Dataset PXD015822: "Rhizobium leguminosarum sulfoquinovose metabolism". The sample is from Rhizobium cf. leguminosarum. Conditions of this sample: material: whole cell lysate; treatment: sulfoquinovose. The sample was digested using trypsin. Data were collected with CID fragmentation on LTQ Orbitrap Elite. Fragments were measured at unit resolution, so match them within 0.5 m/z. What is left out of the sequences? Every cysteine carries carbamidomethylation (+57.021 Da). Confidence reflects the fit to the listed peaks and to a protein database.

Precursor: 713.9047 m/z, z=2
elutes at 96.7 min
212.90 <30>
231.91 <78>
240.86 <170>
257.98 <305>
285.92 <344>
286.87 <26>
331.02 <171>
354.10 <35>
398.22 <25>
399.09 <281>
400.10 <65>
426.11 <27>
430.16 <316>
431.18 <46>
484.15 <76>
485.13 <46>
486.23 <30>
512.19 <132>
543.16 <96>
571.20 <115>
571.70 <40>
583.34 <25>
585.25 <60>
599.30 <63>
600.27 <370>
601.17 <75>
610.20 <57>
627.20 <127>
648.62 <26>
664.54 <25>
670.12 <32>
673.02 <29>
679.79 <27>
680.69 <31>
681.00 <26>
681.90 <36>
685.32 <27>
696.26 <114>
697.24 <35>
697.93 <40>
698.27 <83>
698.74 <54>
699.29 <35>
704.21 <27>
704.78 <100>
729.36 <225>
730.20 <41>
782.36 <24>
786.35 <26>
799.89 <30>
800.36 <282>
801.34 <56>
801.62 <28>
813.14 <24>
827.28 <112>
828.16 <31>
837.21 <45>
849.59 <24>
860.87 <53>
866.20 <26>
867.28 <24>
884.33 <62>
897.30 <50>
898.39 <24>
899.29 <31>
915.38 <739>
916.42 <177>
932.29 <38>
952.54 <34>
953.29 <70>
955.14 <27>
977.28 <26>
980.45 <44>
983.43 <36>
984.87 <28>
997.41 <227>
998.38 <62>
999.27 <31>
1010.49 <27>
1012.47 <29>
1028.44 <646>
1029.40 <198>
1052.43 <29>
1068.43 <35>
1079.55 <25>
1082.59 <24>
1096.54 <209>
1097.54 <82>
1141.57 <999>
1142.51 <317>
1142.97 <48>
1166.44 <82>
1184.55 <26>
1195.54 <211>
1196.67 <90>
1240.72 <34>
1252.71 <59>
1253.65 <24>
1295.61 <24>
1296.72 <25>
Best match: WVIIDAEGLVVGR, probability 99%
Modified residues: none
Theoretical neutral mass: 1425.7980 Da
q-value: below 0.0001
Observed mass: 1425.795 Da
Order not shown by the fragments: W1-V2
Matched peaks:
| m/z | ion |
|---|---|
| 257.98 | a2 |
| 285.92 | b2 |
| 331.02 | y3 |
| 399.09 | b3 |
| 400.10 | b3 M+1 |
| 430.16 | y4 |
| 431.18 | y4 M+1 |
| 484.15 | a4 |
| 512.19 | b4 |
| 543.16 | y5 |
| 571.20 | y11++ |
| 599.30 | a5 |
| 600.27 | y6 |
| 601.17 | y6 M+1 |
| 627.20 | b5 |
| 698.27 | b6 |
| 704.78 | precursor-H2O++ |
| 729.36 | y7 |
| 730.20 | y7 M+1 |
| 782.36 | y8-H2O |
| 800.36 | y8 |
| 801.34 | y8 M+1 |
| 827.28 | b7 |
| 828.16 | b7 M+1 |
| 884.33 | b8 |
| 897.30 | y9-H2O |
| 915.38 | y9 |
| 916.42 | y9 M+1 |
| 997.41 | b9 |
| 998.38 | b9 M+1 |
| 1010.49 | y10-H2O |
| 1028.44 | y10 |
| 1029.40 | y10 M+1 |
| 1096.54 | b10 |
| 1097.54 | b10 M+1 |
| 1141.57 | y11 |
| 1142.51 | y11 M+1 |
| 1195.54 | b11 |
| 1196.67 | b11 M+1 |
| 1252.71 | b12 |
| 1253.65 | b12 M+1 |